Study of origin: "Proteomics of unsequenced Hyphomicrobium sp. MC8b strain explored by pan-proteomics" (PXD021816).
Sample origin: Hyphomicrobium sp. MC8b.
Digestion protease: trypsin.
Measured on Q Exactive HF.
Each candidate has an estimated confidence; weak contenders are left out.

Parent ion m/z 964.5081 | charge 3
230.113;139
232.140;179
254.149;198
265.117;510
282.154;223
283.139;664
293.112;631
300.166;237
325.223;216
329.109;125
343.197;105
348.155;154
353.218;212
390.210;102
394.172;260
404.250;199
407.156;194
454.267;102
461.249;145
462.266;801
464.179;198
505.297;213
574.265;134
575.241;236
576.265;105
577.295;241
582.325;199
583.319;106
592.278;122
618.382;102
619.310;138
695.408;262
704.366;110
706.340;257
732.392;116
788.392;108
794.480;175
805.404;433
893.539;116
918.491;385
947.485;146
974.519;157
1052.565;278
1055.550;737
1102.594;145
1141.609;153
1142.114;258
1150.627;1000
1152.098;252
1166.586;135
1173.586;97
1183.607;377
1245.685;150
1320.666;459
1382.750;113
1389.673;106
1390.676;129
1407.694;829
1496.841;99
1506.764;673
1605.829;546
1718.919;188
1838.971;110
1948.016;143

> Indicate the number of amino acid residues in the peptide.
Length: 26 residues.

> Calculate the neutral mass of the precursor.
The value is 2890.502 Da, the product of (m/z − 1.00728) and 3.

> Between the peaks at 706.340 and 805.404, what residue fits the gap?
That is a gap of 99.064, so it matches valine (V) (residue mass 99.068).

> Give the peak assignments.
462.266: y4 | 577.295: y5 +D | 706.340: y6 +E | 805.404: y7 +V | 918.491: y8 +I | 1055.550: y9 +H | 1183.607: y10 +Q | 1320.666: y11 +H | 1407.694: y12 +S | 704.366: y12(2+) | 1506.764: y13 +V | 1605.829: y14 +V | 1718.919: y15 +I | 1948.016: y17 +TQ | 974.519: y17(2+) | 1052.565: y19(2+) +GV | 1150.627: y21(2+) +PV | 293.112: b2 +YE | 407.156: b3 +N | 464.179: b4 +G | 592.278: b5 +K | 788.392: b7 +PV | 1173.586: b11 | 1166.586: y10-NH3 | 1389.673: y12-H2O | 1390.676: y12-NH3 | 1141.609: y21-H2O(2+) | 1142.114: y21-NH3(2+) | 574.265: b5-H2O | 575.241: b5-NH3 | 265.117: a2 | 230.113: internal TQ | 254.149: internal PVG | 300.166: internal NGK | 325.223: internal KPV | 343.197: internal TQI | 353.218: internal PVGV | 454.267: internal PVGVT | 582.325: internal PVGVTQ

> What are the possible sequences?
YENGKPVGVTQIVVSHQHIVEDLSSR
Assignment confidence: very high
Alternatives: none found

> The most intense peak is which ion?
m/z 1150.627 is labelled y21(2+), which refers to the last 21 residues (PVGVTQIVVSHQHIVEDLSSR), charge 2+.

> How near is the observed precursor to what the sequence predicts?
Computed m/z 964.5052, giving +3.0 ppm error.

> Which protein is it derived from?
Methionine adenosyltransferase (SAMN04488557_3453, A0A1I7NTQ4, Hyphomicrobium facile), residues 187 to 212.